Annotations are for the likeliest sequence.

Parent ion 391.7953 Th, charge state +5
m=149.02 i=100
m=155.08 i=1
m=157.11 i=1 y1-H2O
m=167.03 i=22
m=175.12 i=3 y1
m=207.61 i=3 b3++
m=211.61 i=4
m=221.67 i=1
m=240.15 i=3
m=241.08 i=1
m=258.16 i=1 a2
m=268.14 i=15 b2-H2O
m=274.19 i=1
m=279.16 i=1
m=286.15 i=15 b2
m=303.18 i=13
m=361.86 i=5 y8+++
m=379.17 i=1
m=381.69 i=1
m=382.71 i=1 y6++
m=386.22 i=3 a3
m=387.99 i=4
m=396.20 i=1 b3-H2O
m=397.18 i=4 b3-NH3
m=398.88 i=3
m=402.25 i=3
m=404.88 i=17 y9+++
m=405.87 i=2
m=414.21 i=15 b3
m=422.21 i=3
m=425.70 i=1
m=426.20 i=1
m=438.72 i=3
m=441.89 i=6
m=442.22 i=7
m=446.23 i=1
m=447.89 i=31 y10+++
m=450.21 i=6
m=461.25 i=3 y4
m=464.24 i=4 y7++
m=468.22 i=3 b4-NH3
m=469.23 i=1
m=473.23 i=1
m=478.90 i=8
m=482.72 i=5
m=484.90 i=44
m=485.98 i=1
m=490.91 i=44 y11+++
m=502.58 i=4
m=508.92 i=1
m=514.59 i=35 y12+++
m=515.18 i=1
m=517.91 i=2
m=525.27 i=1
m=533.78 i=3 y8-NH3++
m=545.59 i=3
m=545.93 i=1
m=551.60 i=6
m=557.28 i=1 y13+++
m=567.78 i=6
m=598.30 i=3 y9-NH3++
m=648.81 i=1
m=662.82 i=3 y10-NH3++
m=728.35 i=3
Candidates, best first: {"REQAEEERYFRAQSR": "99%"}
Precursor error: -0.2 ppm
Share of listed intensity explained: 43%
Cleavages seen: 10 of 14
Protein match: ATPase inhibitor, mitochondrial (ATP5IF1, Q9UII2)
Location: 50-64
Precursor neutral mass: 1953.940 Da
Order taken from the database: R1-E2, F10-R11, A12-S14

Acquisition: Source species: Homo sapiens. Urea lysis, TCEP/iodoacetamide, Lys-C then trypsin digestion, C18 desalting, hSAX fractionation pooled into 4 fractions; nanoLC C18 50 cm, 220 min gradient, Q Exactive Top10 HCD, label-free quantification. Conditions of this sample: strain: NB4; material: cells; medium: RPMI-1640; method: label-free nanoLC-MS/MS, Q Exactive, Top10 HCD. Protease used: trypsin. The technique used to fragment the peptides was HCD.